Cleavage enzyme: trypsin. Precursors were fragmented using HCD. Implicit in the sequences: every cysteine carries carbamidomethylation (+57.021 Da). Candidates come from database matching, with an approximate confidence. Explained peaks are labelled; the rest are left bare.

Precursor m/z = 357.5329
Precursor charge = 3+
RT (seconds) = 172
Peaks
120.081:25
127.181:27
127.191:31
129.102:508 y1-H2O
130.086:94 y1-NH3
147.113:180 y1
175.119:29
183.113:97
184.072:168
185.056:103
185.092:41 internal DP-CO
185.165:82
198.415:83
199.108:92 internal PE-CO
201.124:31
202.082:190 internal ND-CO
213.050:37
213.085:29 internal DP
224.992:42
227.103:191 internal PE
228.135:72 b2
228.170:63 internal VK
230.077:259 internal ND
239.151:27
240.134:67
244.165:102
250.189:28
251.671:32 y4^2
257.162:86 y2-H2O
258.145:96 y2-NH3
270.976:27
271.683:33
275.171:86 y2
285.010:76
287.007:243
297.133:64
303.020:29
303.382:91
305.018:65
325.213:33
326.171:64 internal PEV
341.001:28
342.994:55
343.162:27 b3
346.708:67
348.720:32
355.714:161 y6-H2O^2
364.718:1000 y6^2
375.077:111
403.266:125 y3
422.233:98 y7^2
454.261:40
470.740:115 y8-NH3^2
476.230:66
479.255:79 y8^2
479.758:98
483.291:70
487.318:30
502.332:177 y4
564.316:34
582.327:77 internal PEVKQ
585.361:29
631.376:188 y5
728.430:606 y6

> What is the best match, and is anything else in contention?
1. INDPEVKQK (prob. 0.99)

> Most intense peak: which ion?
m/z 364.718 is due to y6^2, that is, the last 6 residues (PEVKQK), charge 2+.

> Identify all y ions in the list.
y1, y2, y3, y4, y5, y6, y7 and y8.